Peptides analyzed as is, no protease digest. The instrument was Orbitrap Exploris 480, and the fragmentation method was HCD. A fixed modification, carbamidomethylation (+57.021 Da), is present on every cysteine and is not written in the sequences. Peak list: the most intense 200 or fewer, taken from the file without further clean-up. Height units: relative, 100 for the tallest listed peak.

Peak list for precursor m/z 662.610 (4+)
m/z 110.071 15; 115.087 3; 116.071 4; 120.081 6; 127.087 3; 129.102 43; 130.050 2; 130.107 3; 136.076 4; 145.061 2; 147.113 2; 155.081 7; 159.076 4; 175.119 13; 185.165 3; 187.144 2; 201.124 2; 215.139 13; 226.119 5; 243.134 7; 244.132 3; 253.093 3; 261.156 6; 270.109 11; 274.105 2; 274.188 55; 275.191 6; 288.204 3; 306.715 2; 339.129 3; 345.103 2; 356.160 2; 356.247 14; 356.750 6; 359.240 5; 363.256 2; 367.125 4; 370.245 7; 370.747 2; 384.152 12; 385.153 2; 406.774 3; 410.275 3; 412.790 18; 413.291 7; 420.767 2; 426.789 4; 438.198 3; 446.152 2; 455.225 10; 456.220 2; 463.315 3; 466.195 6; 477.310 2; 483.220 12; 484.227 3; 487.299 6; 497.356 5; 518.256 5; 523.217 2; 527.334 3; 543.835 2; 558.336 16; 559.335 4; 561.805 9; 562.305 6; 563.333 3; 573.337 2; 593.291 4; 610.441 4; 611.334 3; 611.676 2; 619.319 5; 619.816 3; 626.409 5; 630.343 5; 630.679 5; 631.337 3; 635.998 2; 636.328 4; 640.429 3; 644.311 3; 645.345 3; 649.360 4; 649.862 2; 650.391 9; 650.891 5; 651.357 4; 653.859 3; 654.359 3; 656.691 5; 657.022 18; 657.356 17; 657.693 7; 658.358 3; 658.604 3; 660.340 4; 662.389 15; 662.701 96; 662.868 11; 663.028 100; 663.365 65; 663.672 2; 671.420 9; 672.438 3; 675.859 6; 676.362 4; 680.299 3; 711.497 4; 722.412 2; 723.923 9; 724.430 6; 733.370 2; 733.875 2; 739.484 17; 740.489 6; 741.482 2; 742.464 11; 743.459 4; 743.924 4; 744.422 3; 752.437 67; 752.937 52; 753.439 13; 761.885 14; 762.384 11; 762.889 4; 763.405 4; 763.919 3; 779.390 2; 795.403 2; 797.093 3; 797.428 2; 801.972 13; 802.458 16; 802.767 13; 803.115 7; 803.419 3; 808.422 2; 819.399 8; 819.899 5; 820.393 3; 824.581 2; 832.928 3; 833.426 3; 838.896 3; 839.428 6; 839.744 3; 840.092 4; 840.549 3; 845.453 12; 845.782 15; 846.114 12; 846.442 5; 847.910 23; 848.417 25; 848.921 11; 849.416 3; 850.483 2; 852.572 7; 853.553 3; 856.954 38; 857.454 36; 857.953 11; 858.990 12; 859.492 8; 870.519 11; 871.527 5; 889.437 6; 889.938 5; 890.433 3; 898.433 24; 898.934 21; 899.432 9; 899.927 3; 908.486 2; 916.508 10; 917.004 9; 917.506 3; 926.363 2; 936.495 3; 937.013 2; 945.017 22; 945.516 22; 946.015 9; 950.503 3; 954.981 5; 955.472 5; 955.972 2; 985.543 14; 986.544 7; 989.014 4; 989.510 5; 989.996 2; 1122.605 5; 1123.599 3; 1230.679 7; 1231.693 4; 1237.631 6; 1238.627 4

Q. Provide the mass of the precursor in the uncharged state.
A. Result 2646.411 Da; calc: (m/z − 1.00728) × 4.

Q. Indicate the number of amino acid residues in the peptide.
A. Its length is 24 residues.

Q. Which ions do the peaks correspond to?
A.
  175.119 y1
  288.204 y2
  359.240 y3
  487.299 y4
  558.336 y5
  671.420 y6
  742.464 y7
  870.519 y8
  985.543 y9
  1122.605 y10
  561.805 y10²⁺
  1237.631 y11
  619.319 y11²⁺
  675.859 y12²⁺
  733.370 y13²⁺
  761.885 y14²⁺
  819.399 y15²⁺
  847.910 y16²⁺
  898.433 y17²⁺
  954.981 y18²⁺
  845.453 y23³⁺
  243.134 b2
  527.334 b4
  739.484 b6
  370.245 b6²⁺
  852.572 b7
  426.789 b7²⁺
  477.310 b8²⁺
  563.333 b10²⁺
  649.360 b12²⁺
  635.998 b17³⁺
  989.014 b18²⁺
  889.437 y17-H2O²⁺
  215.139 a2
  274.105 internal TGD
  345.103 internal GDGD
  497.356 internal KRIV
  110.071 Imm-H
  370.747 b6²⁺ iso1
  559.335 y5 iso1
  562.305 y10²⁺ iso1
  619.816 y11²⁺ iso1
  636.328 b17³⁺ iso1
  649.862 b12²⁺ iso1
  676.362 y12²⁺ iso1
  733.875 y13²⁺ iso1
  740.489 b6 iso1
  762.384 y14²⁺ iso1
  762.889 y14²⁺ iso2
  819.899 y15²⁺ iso1
  820.393 y15²⁺ iso2
  845.782 y23³⁺ iso1
  846.114 y23³⁺ iso2
  846.442 y23³⁺ iso3
  848.417 y16²⁺ iso1
  848.921 y16²⁺ iso2
  849.416 y16²⁺ iso3
  871.527 y8 iso1
  889.938 y17-H2O²⁺ iso1
  890.433 y17-H2O²⁺ iso2
  898.934 y17²⁺ iso1
  899.432 y17²⁺ iso2
  899.927 y17²⁺ iso3
  986.544 y9 iso1
  989.510 b18²⁺ iso1
  1123.599 y10 iso1
  1238.627 y11 iso1

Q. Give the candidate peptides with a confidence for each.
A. IEKRIVITGDGDIDHDQALAQAIR - near certain, 99%

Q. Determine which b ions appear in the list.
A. b2, b4, b6, b7, b8, b10, b12, b17 and b18.